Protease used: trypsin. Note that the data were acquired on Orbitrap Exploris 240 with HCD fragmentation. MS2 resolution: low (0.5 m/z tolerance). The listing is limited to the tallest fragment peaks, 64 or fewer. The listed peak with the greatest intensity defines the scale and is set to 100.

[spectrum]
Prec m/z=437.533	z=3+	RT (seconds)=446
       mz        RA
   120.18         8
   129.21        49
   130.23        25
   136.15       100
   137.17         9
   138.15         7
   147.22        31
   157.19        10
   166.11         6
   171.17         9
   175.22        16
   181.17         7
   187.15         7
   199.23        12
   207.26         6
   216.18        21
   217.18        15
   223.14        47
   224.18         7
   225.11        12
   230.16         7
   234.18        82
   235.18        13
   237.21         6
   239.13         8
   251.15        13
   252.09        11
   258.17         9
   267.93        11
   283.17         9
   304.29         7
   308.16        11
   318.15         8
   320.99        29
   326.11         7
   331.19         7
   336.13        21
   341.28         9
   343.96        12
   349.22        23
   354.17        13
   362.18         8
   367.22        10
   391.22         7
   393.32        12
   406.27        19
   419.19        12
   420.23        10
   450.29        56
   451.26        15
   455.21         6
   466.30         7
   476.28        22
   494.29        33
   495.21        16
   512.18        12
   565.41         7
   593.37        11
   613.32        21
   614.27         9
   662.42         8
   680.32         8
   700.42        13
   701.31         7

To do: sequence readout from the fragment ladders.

Neutral precursor mass: 1309.577 Da, from m/z 437.533 at charge 3+.

The y series goes from the C-terminus, and its starting value is water plus a proton (19.018):
y1 147.22: +128.20 = K/Q
y2 234.18: +86.96 = S
y3 349.22: +115.04 = D
y4 450.29: +101.07 = T
y5 613.32: +163.03 = Y
y6 700.42: +87.10 = S
Step from the final y ion to the whole peptide (MH+): 610.16 = an unresolved gap

For the b series, read from the N-terminus and start from a proton (1.007):
b(n) 354.17: +353.16 = an unresolved gap
b(n) 455.21: +101.04 = T
b(n) 512.18: +56.97 = G

b 512.18 plus y 700.42 differs from the neutral mass plus two protons by 98.99 = V

These singly charged ions give only part of the sequence: <gap 353.16>TGVSYTDS(K/Q).

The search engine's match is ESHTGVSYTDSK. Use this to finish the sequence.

Gap 353.16 -> ESH (353.134)
Whole peptide: calculated 1309.579 Da, measured 1309.577.

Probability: 99%
Interpreted peaks:
147.22: y_1
234.18: y_2
349.22: y_3
175.22: y_3++
450.29: y_4
613.32: y_5
700.42: y_6
354.17: b_3
455.21: b_4
512.18: b_5
129.21: y_1-H2O
216.18: y_2-H2O
331.19: y_3-H2O
391.22: y_7-H2O++
494.29: b_5-H2O
593.37: b_6-H2O
680.32: b_7-H2O
326.11: a_3
136.15: imm. Y
451.26: y_4 iso1
614.27: y_5 iso1
701.31: y_6 iso1